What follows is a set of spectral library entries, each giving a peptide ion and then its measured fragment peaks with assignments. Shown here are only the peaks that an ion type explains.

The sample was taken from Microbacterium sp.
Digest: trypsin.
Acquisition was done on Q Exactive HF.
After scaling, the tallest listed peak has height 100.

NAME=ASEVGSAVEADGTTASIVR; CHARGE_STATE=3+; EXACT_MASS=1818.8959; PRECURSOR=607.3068
         M/Z    Intensity          Ion
     131.082         34.3           a2
     141.066         54.0       b2-H2O
     143.118         41.1 AV-CO internal
     145.097          5.1 TA-CO internal
     159.077         62.2           b2
     171.113         22.4  AV internal
     173.092         20.9  TA internal
     175.120         68.9           y1
     183.113         17.0 SI-H2O internal
     187.072         13.8  AD internal
     198.088         34.6 GSA-H2O internal
     199.071         22.8 SE-H2O internal
     201.123         31.5  SI internal
     211.108          5.3 EV-H2O internal
     216.098          8.2 GSA internal
     217.082         16.7  SE internal
     229.118         32.2  EV internal
     257.160          6.7       y2-NH3
     270.109         92.3       b3-H2O
     274.188         24.7           y2
     288.119         54.3           b3
     300.157          5.7 AVE internal
     315.166          9.6 VGSA internal
     316.149          5.6 SEV internal
     359.194          8.7           a4
     369.173          5.5       b4-H2O
     387.188          9.7           b4
     387.272          6.6           y3
     426.196         17.3       b5-H2O
     444.209         10.3           b5
     474.304         77.8           y4
     513.233          8.0       b6-H2O
     545.341         72.6           y5
     584.268         21.4       b7-H2O
     602.280          8.2           b7
     646.391        100.0           y6
     683.330          6.2       b8-H2O
     701.344          8.0           b8
     747.437         26.5           y7
     786.452         19.1       y8-H2O
     804.459         62.9           y8
     901.473         30.3       y9-H2O
     919.489         42.4           y9
     972.509         30.0      y10-H2O
     990.520         27.7          y10
    1101.548         33.0      y11-H2O
END
Probability: 99%